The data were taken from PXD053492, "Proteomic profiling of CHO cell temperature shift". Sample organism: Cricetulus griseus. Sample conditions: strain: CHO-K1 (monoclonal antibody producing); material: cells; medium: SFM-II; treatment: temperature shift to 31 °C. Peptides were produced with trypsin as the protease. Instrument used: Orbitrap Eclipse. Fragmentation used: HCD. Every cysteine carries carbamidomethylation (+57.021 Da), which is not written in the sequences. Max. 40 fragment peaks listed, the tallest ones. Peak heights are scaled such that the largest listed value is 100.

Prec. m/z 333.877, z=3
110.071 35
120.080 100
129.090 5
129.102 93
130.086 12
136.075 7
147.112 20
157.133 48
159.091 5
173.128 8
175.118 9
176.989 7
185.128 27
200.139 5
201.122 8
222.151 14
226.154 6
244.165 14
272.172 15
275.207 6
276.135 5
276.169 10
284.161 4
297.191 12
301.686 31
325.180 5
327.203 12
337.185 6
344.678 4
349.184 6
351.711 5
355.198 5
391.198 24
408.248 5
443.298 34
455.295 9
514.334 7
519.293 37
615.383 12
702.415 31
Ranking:
1) IALSTAPAKK, almost certain
Molecular formula: C45H82N12O13
Matched intensity: 46%
Bond coverage: 7 of 9
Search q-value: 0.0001
Protein's organism: Cricetulus griseus
Precursor neutral mass: 998.609 Da
Order taken from the database: I1-A2, P7-A8
Assignments:
110.071 35 unassigned
120.080 100 unassigned
129.090 5 unassigned
129.102 93 y1-H2O
130.086 12 y1-NH3
136.075 7 unassigned
147.112 20 y1
157.133 48 a2
159.091 5 unassigned
173.128 8 unassigned
175.118 9 unassigned
176.989 7 unassigned
185.128 27 b2
200.139 5 unassigned
201.122 8 unassigned
222.151 14 y4²⁺
226.154 6 unassigned
244.165 14 unassigned
272.172 15 unassigned
275.207 6 y2
276.135 5 unassigned
276.169 10 unassigned
284.161 4 unassigned
297.191 12 int(PAK)
301.686 31 unassigned
325.180 5 unassigned
327.203 12 unassigned
337.185 6 unassigned
344.678 4 unassigned
349.184 6 unassigned
351.711 5 y7²⁺
355.198 5 unassigned
391.198 24 unassigned
408.248 5 y8²⁺
443.298 34 y4
455.295 9 unassigned
514.334 7 y5
519.293 37 unassigned
615.383 12 y6
702.415 31 y7